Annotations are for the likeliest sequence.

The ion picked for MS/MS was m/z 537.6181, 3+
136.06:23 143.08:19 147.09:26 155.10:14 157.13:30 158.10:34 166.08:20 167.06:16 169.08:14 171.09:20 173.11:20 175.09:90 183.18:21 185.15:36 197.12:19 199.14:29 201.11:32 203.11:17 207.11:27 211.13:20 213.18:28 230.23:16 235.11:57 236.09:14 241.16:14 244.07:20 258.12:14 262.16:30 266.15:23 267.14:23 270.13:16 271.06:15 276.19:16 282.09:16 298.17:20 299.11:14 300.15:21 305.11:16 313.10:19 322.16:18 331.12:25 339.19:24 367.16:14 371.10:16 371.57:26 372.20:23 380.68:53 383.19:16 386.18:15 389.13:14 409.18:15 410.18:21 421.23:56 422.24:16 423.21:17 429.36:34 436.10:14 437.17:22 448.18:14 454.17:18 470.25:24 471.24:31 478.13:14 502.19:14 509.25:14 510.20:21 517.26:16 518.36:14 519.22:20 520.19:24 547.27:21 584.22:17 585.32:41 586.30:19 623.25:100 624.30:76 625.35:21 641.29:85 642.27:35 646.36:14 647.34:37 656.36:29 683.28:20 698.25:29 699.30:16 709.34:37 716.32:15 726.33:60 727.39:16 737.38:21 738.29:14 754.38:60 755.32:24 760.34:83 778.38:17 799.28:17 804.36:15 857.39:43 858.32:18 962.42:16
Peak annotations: 623.25 = y5+, 175.09 = y1+, 641.29 = b6+, 760.34 = y6+, 754.38 = b7+, 421.23 = y3+, 380.68 = y6++, 857.39 = y7+, 642.27 = b6+ iso1, 429.36 = y7++, 471.24 = b4+, 755.32 = b7+ iso1, 136.06 = b2++, 372.20 = a3+, 519.22 = y4-NH3+, 858.32 = y7+ iso1, 322.16 = y2+, 454.17 = b4-NH3+, 584.22 = b5+, 422.24 = y3+ iso1, 305.11 = y2-NH3+
Peptide candidates:
* [+43.0058]-AREALGLPHSDVFR - fair, 70%

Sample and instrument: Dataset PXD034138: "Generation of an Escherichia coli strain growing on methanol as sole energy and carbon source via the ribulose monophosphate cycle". Sample origin: Escherichia coli. The study compares the proteome of an ancestral methanol-dependent Escherichia coli strain (BW25113 ΔfrmA ΔtpiA expressing mdh, hps and phi) grown on methanol plus pyruvate with that of an evolved synthetic methylotroph grown on methanol alone. Five biological replicate cultures per strain were harvested at mid-exponential phase and analysed by label-free proteomics. For digestion, trypsin was used. The experiment used Orbitrap Fusion Lumos as its mass spectrometer. MS2 resolution: low (0.5 m/z tolerance).